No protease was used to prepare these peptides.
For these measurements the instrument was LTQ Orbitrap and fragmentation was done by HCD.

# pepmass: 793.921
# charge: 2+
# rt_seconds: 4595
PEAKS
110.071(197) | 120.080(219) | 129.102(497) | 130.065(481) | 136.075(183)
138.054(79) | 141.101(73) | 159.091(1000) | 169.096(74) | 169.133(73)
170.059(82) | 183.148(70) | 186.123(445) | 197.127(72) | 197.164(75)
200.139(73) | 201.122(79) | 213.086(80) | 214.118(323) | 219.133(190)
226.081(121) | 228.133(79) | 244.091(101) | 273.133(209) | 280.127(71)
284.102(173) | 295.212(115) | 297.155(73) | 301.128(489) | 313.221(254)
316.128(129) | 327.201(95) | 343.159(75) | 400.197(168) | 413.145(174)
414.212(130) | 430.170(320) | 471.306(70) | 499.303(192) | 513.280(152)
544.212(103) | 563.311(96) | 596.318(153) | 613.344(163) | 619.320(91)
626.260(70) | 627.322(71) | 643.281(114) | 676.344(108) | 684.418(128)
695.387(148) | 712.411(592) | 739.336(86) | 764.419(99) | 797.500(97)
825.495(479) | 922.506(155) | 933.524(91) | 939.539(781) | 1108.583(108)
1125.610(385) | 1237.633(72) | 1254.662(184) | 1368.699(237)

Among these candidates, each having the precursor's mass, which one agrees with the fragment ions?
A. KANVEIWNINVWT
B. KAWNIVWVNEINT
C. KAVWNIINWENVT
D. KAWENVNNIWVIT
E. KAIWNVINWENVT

E

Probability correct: 0.99
Peak identities: 219.133 y2; 200.139 b2; 313.221 b3; 499.303 b4; 613.344 b5; 712.411 b6; 825.495 b7; 939.539 b8; 1125.610 b9; 563.311 b9++; 1254.662 b10; 1368.699 b11; 201.122 y2-H2O; 295.212 b3-H2O; 596.318 b5-NH3; 695.387 b6-NH3; 922.506 b8-NH3; 1108.583 b9-NH3; 1237.633 b10-NH3; 619.320 b10-NH3++; 676.344 b11-NH3++; 471.306 a4; 684.418 a6; 797.500 a7; 186.123 internal NV-CO; 214.118 internal NV; 226.081 internal EN-H2O; 228.133 internal IN; 244.091 internal EN; 273.133 internal WN-CO; 301.128 internal WN; 316.128 internal WE; 327.201 internal NVI; 343.159 internal ENV; 400.197 internal WNV; 414.212 internal IWN; 430.170 internal NWE; 513.280 internal IWNV; 544.212 internal NWEN; 159.091 immonium W